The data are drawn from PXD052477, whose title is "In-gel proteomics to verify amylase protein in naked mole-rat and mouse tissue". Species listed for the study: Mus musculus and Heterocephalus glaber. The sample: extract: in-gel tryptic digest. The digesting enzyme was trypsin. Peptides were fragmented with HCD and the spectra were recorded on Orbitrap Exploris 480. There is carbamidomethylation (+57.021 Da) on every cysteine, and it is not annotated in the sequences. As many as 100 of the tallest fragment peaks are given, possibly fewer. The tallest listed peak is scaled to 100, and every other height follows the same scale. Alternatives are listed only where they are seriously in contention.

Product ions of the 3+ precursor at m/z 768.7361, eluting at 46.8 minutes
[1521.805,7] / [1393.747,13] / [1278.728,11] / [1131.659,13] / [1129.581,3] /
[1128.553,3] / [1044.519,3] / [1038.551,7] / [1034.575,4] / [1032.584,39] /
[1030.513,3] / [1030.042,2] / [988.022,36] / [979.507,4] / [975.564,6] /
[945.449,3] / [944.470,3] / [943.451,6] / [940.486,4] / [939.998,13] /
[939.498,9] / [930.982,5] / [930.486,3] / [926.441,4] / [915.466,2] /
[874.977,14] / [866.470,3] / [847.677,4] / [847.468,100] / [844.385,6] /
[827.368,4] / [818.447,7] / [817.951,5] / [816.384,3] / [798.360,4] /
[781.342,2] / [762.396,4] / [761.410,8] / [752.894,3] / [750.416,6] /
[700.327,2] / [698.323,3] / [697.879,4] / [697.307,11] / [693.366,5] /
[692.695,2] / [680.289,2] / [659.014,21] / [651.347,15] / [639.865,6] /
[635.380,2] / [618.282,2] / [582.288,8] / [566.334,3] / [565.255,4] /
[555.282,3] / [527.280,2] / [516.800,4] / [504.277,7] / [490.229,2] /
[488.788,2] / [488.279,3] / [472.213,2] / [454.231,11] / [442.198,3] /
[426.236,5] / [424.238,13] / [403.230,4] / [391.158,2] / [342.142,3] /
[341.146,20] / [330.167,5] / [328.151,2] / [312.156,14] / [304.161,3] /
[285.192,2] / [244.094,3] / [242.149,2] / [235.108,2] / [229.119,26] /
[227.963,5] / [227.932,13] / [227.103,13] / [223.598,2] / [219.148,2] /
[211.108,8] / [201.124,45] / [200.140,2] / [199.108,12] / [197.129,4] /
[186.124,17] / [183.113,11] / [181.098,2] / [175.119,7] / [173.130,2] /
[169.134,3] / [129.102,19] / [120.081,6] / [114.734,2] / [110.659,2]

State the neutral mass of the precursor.
2303.186 Da, which is the difference m/z − 1.00728 multiplied by 3.

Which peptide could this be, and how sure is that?
- EVTPENLQDFVGKPVFTVER: 99%

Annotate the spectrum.
imm F (120.081), internal-PV-28 (169.134), y1 (175.119), internal-TP-18 (181.098), internal-GK (186.124), internal-PV (197.129), internal-TP (199.108), a2 (201.124), b2-18 (211.108), internal-PE (227.103), b2 (229.119), internal-LQ (242.149), internal-EN (244.094), internal-VGK (285.192), y2 (304.161), b3-18 (312.156), internal-TPE (328.151), b3 (330.167), internal-PEN (341.146), y3 (403.230), y7^2 (424.238), internal-TPEN (442.198), internal-PENL (454.231), y8^2 (488.279), internal-QDFV (490.229), y4 (504.277), y9^2 (516.800), y10^2 (566.334), internal-PENLQ (582.288), y11^2 (639.865), y5 (651.347), y17^3 (659.014), y18^3 (692.695), y6 (750.416), y13-17^2 (752.894), y13^2 (761.410), y14^2 (817.951), y14^2 13C (818.447), y7 (847.468), y15-17^2 (866.470), y15^2 (874.977), y16-18^2 (930.486), y16-17^2 (930.982), y16^2 (939.498), y16^2 13C (939.998), y8 (975.564), y17-17^2 (979.507), y17^2 (988.022), y18-17^2 (1030.042), y9 (1032.584), y18^2 (1038.551), y10 (1131.659), y11 (1278.728), y12 (1393.747), y13 (1521.805)